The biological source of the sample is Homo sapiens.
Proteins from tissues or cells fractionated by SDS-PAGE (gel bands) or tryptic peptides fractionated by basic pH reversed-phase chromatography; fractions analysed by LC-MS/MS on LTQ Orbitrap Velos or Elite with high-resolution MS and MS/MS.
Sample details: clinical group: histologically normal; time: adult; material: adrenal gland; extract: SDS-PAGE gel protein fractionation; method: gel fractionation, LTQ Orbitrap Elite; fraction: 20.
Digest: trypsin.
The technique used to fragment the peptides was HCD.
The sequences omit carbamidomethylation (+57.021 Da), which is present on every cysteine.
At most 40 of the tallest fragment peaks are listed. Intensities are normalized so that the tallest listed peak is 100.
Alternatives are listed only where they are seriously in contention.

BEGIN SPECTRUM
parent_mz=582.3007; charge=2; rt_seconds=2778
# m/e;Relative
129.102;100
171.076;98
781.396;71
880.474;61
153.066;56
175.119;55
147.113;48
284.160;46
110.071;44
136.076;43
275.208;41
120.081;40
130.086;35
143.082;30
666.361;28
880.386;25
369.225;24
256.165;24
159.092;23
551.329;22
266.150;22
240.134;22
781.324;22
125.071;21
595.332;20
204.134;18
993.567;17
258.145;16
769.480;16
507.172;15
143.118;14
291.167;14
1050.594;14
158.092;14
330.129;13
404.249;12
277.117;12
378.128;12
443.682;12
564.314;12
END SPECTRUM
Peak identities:
147.113: y1 +K
275.208: y2 +K
404.249: y3 +E
171.076: b2 +(ac)-AG
284.160: b3 +L
129.102: y1-H2O
130.086: y1-NH3
153.066: b2-H2O
266.150: b3-H2O
143.082: a2
256.165: a3
330.129: int VDD
378.128: int DDF
507.172: int DDFE
120.081: imm(F)
Putative peptide: (ac)-AGLVDDFEKK
How sure: 99%
Modifications: acetylation on the N-terminus; Chemical formula: C52H82N12O18; Protein: ATP synthase peripheral stalk subunit d, mitochondrial (ATP5PD, O75947); Position in protein: 64-73; Stretches of unproven order: A1-G2, V4-F7